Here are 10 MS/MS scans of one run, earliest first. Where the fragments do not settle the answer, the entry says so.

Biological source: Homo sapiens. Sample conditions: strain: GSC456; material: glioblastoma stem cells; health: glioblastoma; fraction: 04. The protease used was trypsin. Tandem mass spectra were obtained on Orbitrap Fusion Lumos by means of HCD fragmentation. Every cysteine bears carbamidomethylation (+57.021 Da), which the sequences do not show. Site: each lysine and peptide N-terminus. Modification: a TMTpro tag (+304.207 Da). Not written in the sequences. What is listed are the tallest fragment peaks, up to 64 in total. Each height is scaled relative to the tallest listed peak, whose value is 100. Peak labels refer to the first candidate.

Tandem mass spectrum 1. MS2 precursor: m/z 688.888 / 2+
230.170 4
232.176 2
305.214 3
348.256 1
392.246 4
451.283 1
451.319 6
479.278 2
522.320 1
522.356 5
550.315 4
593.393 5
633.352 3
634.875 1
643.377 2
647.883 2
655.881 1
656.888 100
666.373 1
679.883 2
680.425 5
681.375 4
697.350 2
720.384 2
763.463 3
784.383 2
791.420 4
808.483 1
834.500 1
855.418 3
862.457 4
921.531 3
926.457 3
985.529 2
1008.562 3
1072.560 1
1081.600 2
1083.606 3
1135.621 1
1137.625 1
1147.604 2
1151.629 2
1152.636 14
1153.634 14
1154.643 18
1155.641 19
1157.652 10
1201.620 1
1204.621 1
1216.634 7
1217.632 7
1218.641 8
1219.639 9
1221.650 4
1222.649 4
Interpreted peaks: intact tag (305.21) | b1 (392.25) | a2 (451.28) | y1 (451.32) | b2 (479.28) | a3 (522.32) | y2 (522.36) | b3 (550.32) | y3 (593.39) | b4-CH4SO (633.35) | parent-CH4SO 2+ (656.89) | parent-H2O 2+ (679.88) | y4 (680.43) | b4 (697.35) | b5-CH4SO (720.38) | y5-CH4SO (763.46) | b5 (784.38) | b6-CH4SO (791.42) | y6-CH4SO (834.50) | b6 (855.42) | b7-CH4SO (862.46) | y7-CH4SO (921.53) | b7 (926.46) | y7 (985.53)
Peptide: SSAM[Oxidation]SAAK 0.90
Mods: oxidation on M4 | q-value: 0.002 | Residues whose order the peaks leave open: none

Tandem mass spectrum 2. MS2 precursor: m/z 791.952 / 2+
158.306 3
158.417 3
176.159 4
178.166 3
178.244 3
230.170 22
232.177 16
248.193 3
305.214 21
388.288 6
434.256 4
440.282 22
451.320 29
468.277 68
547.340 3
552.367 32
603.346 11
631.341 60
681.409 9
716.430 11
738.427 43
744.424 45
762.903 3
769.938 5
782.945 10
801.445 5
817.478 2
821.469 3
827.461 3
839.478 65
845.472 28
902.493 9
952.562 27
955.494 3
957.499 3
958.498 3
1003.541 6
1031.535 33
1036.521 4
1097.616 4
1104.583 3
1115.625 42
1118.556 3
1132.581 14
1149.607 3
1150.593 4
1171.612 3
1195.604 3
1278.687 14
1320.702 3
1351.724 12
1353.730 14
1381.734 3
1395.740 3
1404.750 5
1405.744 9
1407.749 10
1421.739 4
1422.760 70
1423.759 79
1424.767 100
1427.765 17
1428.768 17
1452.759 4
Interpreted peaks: intact tag (305.21) | a1 (440.28) | y1 (451.32) | b1 (468.28) | y2 (552.37) | a2 (603.35) | b2 (631.34) | y3 (681.41) | a3 (716.43) | y4 (738.43) | b3 (744.42) | parent-H2O 2+ (782.95) | a4 (817.48) | y5-H2O (821.47) | b4-H2O (827.46) | y5 (839.48) | b4 (845.47) | b5 (902.49) | y6 (952.56) | a6 (1003.54) | b6 (1031.54) | y7-H2O (1097.62) | a7 (1104.58) | y7 (1115.63) | b7 (1132.58)
Peptide: YYITGETK 0.99
Mods: only the fixed ones | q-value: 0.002 | Residues whose order the peaks leave open: none

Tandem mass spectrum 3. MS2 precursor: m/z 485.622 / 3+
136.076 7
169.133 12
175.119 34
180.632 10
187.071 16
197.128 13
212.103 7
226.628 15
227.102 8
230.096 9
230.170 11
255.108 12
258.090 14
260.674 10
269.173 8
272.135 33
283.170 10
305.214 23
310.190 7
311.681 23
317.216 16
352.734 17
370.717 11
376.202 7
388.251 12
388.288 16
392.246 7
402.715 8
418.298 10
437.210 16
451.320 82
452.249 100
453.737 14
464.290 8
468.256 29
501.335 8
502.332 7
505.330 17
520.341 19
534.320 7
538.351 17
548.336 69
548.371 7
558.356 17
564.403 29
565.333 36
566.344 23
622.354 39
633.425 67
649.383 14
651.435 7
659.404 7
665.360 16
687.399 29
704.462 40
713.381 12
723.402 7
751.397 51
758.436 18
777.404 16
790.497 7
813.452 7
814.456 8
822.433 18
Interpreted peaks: y2 2+ (260.67) | intact tag (305.21) | y3 2+ (317.22) | y4 2+ (352.73) | y1 (451.32) | b1 (452.25) | parent-CH4SO 3+ (464.29) | b2-CH4SO (501.34) | y2-H2O (502.33) | y2 (520.34) | b3-CH4SO (558.36) | b2 (565.33) | b3 (622.35) | y3 (633.43) | b4-CH4SO (687.40) | y4 (704.46) | a4 (723.40) | b4 (751.40) | b5-CH4SO (758.44) | b5 (822.43)
Peptide: M[Oxidation]LGEALS[Dehydrated]K 0.90
Mods: oxidation on M1 and dehydration on S7 | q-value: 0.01 | Residues whose order the peaks leave open: none

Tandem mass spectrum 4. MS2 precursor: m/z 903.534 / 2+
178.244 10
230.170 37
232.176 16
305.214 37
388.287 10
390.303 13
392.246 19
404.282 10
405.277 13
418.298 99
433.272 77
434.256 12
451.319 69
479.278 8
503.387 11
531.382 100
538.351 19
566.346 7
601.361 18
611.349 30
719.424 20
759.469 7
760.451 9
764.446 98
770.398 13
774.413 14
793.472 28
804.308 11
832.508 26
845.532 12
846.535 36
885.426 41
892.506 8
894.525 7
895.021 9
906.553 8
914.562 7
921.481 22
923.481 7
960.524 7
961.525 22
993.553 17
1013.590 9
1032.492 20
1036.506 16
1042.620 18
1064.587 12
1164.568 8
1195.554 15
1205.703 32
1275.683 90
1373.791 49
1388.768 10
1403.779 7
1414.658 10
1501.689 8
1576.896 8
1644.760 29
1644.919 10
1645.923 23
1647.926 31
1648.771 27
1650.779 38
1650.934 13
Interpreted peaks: intact tag (305.21) | a1 (390.30) | b1 (418.30) | y1 (451.32) | a2 (503.39) | b2 (531.38) | y2 (538.35) | y4 (764.45) | y5 (892.51) | parent-H2O 2+ (894.53) | parent-NH3 2+ (895.02) | b6 (914.56) | y6 (993.55) | b7 (1042.62) | y7 (1064.59) | y9 (1275.68) | y10 (1388.77)
Peptide: LIPNATQPESK 0.99
Mods: only the fixed ones | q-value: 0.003 | Residues whose order the peaks leave open: P3-N4, P8-E9

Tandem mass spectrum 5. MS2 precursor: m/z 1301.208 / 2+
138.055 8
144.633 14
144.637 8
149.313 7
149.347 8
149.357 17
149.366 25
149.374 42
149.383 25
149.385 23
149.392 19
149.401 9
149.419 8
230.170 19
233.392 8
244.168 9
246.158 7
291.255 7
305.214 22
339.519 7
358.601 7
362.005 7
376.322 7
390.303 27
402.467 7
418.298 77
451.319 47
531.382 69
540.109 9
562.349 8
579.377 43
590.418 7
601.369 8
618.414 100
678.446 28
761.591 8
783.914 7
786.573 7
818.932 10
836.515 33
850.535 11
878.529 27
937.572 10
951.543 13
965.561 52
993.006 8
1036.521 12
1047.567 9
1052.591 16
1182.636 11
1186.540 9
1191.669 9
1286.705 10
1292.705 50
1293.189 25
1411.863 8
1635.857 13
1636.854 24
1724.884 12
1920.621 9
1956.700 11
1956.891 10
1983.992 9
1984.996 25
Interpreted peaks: intact tag (305.21) | a1 (390.30) | b1 (418.30) | y1 (451.32) | b2 (531.38) | y2-NH3 (562.35) | y2 (579.38) | a3 (590.42) | b3 (618.41) | y3 (678.45) | y5 (836.52) | a5 (850.54) | b5 (878.53) | a6 (937.57) | y6 (951.54) | b6 (965.56) | y7 (1052.59) | y12 (1635.86) | y12 M+1 (1636.85)
Peptide: LLSPYSPQTQETDSAVQK via the M+1 peak 0.90; else LLSPYSPQ[Deamidated]TQETDSAVQK 0.05
Mods: only the fixed ones | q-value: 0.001 | Residues whose order the peaks leave open: P4-Y5, P7-E11, S14-A15

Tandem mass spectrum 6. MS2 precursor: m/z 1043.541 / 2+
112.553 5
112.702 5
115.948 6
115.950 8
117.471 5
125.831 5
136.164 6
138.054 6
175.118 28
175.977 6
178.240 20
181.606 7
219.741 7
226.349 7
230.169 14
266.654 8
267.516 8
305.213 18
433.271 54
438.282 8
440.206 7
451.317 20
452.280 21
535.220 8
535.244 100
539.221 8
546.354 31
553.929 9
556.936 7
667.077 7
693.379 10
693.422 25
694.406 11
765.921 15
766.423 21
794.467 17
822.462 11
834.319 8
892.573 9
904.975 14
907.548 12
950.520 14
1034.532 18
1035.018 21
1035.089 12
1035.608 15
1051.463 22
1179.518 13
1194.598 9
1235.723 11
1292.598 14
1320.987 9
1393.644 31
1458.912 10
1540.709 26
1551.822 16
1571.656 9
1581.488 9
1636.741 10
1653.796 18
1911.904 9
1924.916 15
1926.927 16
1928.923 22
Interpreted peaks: y1 (175.12) | intact tag (305.21) | b1 (433.27) | y5 (535.24) | b2 (546.35) | b3 (693.42) | b4 (794.47) | y8-NH3 (834.32) | b5 (907.55) | parent-H2O 2+ (1034.53) | parent-NH3 2+ (1035.02) | b6 (1035.61) | y10 (1051.46) | y11 (1179.52) | b8 (1235.72) | y12 (1292.60) | y13 (1393.64) | y14 (1540.71) | b11 (1551.82) | y15 (1653.80)
Peptide: QLFTLQTVNSN[Deamidated]GTSDR 0.99
Mods: deamidation on N11 | Residues whose order the peaks leave open: T7-V8, N9-N11, G12-D15

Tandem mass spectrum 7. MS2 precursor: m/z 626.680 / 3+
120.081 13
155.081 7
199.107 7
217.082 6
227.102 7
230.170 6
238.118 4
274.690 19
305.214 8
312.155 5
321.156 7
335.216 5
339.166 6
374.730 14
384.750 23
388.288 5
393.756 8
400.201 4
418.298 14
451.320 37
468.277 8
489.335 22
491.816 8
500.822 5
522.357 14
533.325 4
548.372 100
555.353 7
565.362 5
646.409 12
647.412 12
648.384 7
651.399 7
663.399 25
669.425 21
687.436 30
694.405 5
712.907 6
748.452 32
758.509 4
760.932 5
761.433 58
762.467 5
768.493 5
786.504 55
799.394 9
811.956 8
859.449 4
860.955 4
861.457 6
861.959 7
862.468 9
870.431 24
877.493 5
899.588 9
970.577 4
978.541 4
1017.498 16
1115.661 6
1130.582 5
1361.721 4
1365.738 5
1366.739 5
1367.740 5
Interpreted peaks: imm(F) (120.08) | intact tag (305.21) | y4 2+ (374.73) | y1 (451.32) | b1 (468.28) | y2 (522.36) | y3 (651.40) | y4 (748.45) | b3 (799.39) | b4 (870.43) | b5 (1017.50) | b6 (1130.58)
Peptide: YW[Oxidation]EAFLPEAK 0.75

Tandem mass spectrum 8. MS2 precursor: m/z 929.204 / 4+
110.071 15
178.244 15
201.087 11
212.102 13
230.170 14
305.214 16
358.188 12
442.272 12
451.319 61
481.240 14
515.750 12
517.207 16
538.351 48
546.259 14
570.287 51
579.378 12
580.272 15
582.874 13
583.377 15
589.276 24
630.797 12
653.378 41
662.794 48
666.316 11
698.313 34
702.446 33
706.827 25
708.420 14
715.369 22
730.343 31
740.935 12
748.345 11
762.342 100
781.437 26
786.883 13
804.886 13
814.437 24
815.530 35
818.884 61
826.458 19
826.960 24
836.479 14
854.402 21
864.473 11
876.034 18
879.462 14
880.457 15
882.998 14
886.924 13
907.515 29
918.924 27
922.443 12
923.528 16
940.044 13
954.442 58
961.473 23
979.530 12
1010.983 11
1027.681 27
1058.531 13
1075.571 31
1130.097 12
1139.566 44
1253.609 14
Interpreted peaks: imm(H) (110.07) | internal-AE (201.09) | internal-NP (212.10) | intact tag (305.21) | b4 2+ (358.19) | b1 (442.27) | y1 (451.32) | y2 (538.35) | y7 2+ (570.29) | y3 (653.38) | b9 2+ (662.79) | b10 2+ (698.31) | b4 (715.37) | b11 2+ (762.34) | y4 (781.44) | b5 (814.44) | b12 2+ (818.88) | b13 2+ (854.40) | y5-CH4SO (864.47) | b14 2+ (918.92) | b15 2+ (954.44) | b16 2+ (1010.98) | y7-CH4SO (1075.57) | y7 (1139.57) | y8 (1253.61)
Peptide: HSADVM[Dioxidation]SEMAQIAEALLQAGANPNM[Oxidation]QDSK 0.50; else HSADVMSEM[Dioxidation]AQIAEALLQAGANPNM[Oxidation]QDSK 0.40

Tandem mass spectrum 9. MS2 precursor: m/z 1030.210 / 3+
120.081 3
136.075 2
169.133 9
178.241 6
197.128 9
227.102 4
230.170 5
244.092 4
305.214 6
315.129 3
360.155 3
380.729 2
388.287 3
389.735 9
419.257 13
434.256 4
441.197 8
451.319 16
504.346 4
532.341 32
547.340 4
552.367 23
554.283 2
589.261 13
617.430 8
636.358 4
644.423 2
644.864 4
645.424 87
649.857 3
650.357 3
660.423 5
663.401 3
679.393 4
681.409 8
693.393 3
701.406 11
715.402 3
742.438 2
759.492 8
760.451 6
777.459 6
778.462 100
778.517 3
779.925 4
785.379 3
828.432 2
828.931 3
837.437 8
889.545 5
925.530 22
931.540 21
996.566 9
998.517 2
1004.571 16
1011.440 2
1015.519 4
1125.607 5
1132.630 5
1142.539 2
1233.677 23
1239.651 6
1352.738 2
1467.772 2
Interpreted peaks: b5 2+ (380.73) | b1 (419.26) | y1 (451.32) | y9 2+ (636.36) | b11 2+ (644.86) | b12 2+ (693.39) | b5-H2O (742.44) | b5 (760.45) | b9 (1132.63) | b20 2+ (1142.54)
Peptide: NGGARLGMAGVPEDGEQPGWPSPAK via the M+2 peak 0.35

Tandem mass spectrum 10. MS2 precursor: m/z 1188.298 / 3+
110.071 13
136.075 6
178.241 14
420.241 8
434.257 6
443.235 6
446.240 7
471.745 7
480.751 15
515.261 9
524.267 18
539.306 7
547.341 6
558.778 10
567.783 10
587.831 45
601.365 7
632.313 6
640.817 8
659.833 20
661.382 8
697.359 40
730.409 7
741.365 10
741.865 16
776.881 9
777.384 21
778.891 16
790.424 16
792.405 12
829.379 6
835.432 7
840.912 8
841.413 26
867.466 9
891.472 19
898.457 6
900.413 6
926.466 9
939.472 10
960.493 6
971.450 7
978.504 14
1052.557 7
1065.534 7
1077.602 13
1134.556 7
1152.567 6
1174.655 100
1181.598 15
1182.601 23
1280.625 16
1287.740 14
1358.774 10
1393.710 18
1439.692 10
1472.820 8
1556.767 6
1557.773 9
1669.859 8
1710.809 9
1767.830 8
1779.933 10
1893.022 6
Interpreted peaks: imm(H) (110.07) | imm(Y) (136.08) | b1 (434.26) | y9 2+ (539.31) | b2 (547.34) | y10 2+ (587.83) | y5 (601.37) | b3 (661.38) | y6 (730.41) | b4 (790.42) | y7 (867.47) | b5 (891.47) | b6-H2O (960.49) | b6 (978.50) | b7 (1065.53) | y9 (1077.60) | b8-H2O (1134.56) | b8 (1152.57) | y10 (1174.66) | b9 (1280.63) | y11 (1287.74) | y12 (1358.77) | b10 (1393.71) | y13 (1472.82) | b11 (1556.77) | b11 M+1 (1557.77) | b12 (1669.86) | y16 (1779.93) | y17 (1893.02)
Peptide: EINETSSSQLYLLGSYNALPPLHEALLER via the M+1 peak 0.99
Mods: only the fixed ones | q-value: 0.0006 | Residues whose order the peaks leave open: G14-Y16, P21-L22, A25-R29